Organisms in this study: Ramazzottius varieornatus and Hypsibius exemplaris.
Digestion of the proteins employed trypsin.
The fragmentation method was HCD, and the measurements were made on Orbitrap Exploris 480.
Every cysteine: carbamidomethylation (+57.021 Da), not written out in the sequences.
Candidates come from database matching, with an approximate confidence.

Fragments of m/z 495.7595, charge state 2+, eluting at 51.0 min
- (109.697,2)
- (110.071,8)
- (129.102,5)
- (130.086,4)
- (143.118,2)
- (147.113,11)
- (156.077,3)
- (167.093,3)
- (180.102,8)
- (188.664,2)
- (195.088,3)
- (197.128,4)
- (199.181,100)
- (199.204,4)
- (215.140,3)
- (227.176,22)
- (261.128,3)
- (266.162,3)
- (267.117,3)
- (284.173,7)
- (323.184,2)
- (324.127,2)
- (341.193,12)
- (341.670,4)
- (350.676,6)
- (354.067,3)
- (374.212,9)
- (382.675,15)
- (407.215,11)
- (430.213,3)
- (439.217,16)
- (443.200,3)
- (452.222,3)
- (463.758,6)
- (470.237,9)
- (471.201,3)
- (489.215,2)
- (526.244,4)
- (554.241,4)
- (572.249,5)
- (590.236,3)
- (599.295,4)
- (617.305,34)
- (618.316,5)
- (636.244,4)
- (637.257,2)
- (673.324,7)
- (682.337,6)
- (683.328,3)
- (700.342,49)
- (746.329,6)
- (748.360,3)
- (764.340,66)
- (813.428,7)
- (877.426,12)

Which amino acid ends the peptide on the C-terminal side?
Lysine, i.e. K.

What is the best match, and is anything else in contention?
LIM[Oxidation]FEGHK - near certain, 99%

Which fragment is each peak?
| m/z | ion |
|---|---|
| 110.071 | imm H |
| 129.102 | y1-H2O |
| 130.086 | y1-NH3 |
| 147.113 | y1 |
| 167.093 | internal GH-CO |
| 195.088 | internal GH |
| 199.181 | a2 |
| 227.176 | b2 |
| 261.128 | internal IM[Oxidation] |
| 266.162 | y2-H2O |
| 284.173 | y2 |
| 323.184 | y3-H2O |
| 341.193 | y3 |
| 350.676 | y6-CH4SO(2+) |
| 374.212 | b3 |
| 382.675 | y6(2+) |
| 407.215 | y7-CH4SO(2+) |
| 430.213 | y7-H2O(2+) |
| 439.217 | y7(2+) |
| 452.222 | y4-H2O |
| 463.758 | precursor-CH4SO(2+) |
| 470.237 | y4 |
| 471.201 | internal FEGH |
| 599.295 | y5-H2O |
| 617.305 | y5 |
| 700.342 | y6-CH4SO |
| 746.329 | y6-H2O |
| 764.340 | y6 |
| 813.428 | y7-CH4SO |
| 877.426 | y7 |